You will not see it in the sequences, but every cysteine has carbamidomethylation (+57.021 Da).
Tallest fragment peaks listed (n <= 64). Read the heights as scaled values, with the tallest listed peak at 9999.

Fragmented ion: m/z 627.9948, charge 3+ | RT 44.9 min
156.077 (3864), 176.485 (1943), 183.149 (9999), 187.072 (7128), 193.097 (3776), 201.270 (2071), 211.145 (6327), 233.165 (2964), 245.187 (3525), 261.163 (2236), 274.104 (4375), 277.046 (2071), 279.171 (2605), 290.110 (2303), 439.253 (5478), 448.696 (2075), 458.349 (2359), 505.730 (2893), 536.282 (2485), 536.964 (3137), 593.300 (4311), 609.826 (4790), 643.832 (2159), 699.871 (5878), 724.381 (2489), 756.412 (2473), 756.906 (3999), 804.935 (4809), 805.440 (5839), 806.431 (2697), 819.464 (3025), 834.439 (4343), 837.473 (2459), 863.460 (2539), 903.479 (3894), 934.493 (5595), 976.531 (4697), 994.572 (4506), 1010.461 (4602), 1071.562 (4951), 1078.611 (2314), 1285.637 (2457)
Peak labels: y12++ at 699.871, y14++ M+1 at 805.440, y8 at 934.493, int(PLID) at 439.253, y9 at 1071.562, y14++ at 804.935, b3 at 274.104, y5 at 593.300, y14+++ at 536.964, y7 at 819.464, y9++ at 536.282, y13++ at 756.412, y11 at 1285.637
Best hit: SGEPLIDVHDLISDMIK
Probability: 99%
Competing matches: none found
Chemical formula: C82H136N20O28S; Precursor mass error: +3.8 ppm; Intensity explained: 35%; Bonds covered: 8 of 16; Cleavage: one end was not made by the enzyme; Residues whose order the peaks leave open: S1-E3, D7-V8, S13-K17

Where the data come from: Peptides were generated by digestion with trypsin. How were the ions fragmented? By HCD.